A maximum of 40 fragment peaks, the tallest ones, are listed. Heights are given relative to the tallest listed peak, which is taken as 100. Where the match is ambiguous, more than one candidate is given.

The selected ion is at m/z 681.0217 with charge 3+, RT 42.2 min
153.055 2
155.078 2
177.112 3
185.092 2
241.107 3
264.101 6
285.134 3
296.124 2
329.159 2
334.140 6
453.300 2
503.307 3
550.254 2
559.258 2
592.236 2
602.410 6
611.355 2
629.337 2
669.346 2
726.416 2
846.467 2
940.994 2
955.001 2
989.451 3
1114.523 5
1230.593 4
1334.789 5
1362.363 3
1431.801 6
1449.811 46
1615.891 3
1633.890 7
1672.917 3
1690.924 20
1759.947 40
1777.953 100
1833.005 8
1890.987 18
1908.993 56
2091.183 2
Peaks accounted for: 264.101 y2, 592.236 y6, 611.355 b11++, 1334.789 b12, 1449.811 b13, 1633.890 b15, 1690.924 b16, 1777.953 b17, 1908.993 b18, 955.001 b18++, 1431.801 b13-H2O, 1615.891 b15-H2O, 1672.917 b16-H2O, 1759.947 b17-H2O, 1890.987 b18-H2O, 185.092 int PS
Candidates:
  GPGEQQKRKIVLDPSGSMN	90%
Elemental formula: C85H145N27O29S
Theoretical neutral mass: 2040.0422 Da
Explained intensity: 82%
Source protein: Complement factor B (CFB, P00751)
Measured neutral mass: 2040.043 Da
Order taken from the database: G1-V11, P14-S15

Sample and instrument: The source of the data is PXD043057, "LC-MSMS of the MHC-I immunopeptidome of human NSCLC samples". Taxon: Homo sapiens. Sample details: material: lung tumor tissue; clinical group: non-small cell lung carcinoma; extract: MHC class I immunoprecipitation (W6/32), eluted peptides. Digestion: none; peptides measured without protease treatment. The instrument was orbitrap.